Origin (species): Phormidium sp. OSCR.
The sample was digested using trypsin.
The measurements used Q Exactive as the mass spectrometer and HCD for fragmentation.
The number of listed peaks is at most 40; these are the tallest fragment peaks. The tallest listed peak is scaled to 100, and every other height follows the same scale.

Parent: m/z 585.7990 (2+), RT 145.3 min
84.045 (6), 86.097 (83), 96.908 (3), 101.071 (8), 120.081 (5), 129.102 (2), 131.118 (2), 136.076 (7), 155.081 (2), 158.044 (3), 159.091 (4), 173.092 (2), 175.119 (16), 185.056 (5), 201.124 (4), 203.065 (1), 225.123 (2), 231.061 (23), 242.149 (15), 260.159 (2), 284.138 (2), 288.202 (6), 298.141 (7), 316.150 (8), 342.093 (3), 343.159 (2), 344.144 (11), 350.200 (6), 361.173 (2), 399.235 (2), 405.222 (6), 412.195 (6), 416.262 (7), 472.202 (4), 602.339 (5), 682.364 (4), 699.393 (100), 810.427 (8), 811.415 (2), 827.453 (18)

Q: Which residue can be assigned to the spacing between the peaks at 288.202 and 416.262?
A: Peak-to-peak difference 128.060; matches glutamine (Q), residue mass 128.059.

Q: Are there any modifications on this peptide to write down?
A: Yes, the peptide bears deamidation on N1.

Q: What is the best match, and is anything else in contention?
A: N[+0.9840]DIQPWQLR (0.99)

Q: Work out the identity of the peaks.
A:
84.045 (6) [Q-NH3 immonium], 86.097 (83) [L/I immonium], 96.908 (3) [?], 101.071 (8) [Q immonium], 120.081 (5) [?], 129.102 (2) [?], 131.118 (2) [?], 136.076 (7) [?], 155.081 (2) [?], 158.044 (3) [?], 159.091 (4) [W immonium], 173.092 (2) [?], 175.119 (16) [y1], 185.056 (5) [?], 201.124 (4) [?], 203.065 (1) [a2], 225.123 (2) [?], 231.061 (23) [b2], 242.149 (15) [int IQ], 260.159 (2) [?], 284.138 (2) [int PW], 288.202 (6) [y2], 298.141 (7) [?], 316.150 (8) [a3], 342.093 (3) [?], 343.159 (2) [?], 344.144 (11) [b3], 350.200 (6) [y5²⁺], 361.173 (2) [?], 399.235 (2) [y3-NH3], 405.222 (6) [?], 412.195 (6) [int QPW], 416.262 (7) [y3], 472.202 (4) [b4], 602.339 (5) [y4], 682.364 (4) [y5-NH3], 699.393 (100) [y5], 810.427 (8) [y6-NH3], 811.415 (2) [?], 827.453 (18) [y6]

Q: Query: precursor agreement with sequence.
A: Expected m/z 585.7987; deviation +0.4 ppm.

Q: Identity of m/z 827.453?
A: m/z 827.453 represents y6, namely the last 6 residues (QPWQLR), charge 1+.

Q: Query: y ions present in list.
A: y1, y2, y3, y4, y5 and y6.